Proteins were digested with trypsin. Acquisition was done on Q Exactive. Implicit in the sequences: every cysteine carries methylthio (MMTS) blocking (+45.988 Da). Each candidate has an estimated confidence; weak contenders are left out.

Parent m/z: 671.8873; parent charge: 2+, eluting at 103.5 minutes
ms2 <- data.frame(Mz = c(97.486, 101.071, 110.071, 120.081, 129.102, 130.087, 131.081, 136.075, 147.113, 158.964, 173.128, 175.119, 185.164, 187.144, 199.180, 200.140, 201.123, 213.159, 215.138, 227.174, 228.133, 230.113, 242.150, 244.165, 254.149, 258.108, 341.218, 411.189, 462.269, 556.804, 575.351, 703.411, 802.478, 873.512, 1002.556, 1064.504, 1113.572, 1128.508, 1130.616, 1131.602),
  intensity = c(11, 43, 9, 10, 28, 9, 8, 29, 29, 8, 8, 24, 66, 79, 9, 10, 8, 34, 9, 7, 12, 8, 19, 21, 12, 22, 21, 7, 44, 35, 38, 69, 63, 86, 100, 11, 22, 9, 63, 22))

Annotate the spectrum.
175.119 y1 +R, 462.269 y4 +SSL, 575.351 y5 +L, 703.411 y6 +Q, 802.478 y7 +V, 873.512 y8 +A, 1002.556 y9 +E, 1130.616 y10 +Q, 213.159 b2 +VL, 341.218 b3 +Q, 556.804 y10-H2O^2+, 185.164 a2, 173.128 internal LS-CO, 200.140 internal VQ-CO, 201.123 internal LS, 228.133 internal VQ, 230.113 internal QE-CO, 242.150 internal LQ, 258.108 internal QE, 101.071 imm. Q

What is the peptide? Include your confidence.
  VLQEAVQLSSLR 99%

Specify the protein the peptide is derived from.
Spindle pole body component SPC98 (SPC98, P53540), residues 515 to 526.